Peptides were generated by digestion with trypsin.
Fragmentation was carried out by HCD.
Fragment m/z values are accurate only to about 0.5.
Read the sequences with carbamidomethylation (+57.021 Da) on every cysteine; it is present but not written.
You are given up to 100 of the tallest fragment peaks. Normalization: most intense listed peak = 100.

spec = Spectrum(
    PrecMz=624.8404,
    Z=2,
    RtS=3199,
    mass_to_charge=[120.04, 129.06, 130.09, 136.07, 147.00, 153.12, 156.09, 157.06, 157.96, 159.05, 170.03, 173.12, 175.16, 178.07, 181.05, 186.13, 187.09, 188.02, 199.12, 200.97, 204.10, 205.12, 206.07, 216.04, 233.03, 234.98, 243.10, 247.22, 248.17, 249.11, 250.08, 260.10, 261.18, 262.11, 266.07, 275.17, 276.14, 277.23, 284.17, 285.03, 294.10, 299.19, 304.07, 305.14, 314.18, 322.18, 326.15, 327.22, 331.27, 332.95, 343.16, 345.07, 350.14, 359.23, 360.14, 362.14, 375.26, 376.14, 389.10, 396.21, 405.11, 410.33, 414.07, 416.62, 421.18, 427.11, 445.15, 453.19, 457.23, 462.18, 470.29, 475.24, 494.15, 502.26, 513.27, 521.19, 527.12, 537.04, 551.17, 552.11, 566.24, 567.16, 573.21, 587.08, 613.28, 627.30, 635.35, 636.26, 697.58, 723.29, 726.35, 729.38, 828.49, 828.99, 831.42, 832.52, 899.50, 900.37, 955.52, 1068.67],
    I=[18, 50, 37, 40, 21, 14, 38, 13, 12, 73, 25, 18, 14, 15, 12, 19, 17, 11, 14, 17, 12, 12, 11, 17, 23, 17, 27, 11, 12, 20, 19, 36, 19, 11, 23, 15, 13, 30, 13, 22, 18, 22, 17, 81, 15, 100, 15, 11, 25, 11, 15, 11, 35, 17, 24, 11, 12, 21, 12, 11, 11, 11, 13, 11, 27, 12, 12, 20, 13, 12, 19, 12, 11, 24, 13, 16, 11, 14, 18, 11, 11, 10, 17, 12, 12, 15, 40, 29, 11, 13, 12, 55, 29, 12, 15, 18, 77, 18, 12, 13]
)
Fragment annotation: y1 = 147.00, y2 = 260.10, y3 = 331.27, y8 = 729.38, y9 = 828.49, y10 = 899.50, b2 = 350.14, b3 = 421.18, y1-H2O = 129.06, y3-NH3 = 314.18, a2 = 322.18, y5 or b4-H2O = 502.26, imm(Y) = 136.07
Peptide: WYAVGVAGNAIK
How sure: 99%
Calculated monoisotopic mass: 1247.6663 Da; Explained intensity: 26%; Cleavages seen: 6 of 11; Measured neutral mass: 1247.666 Da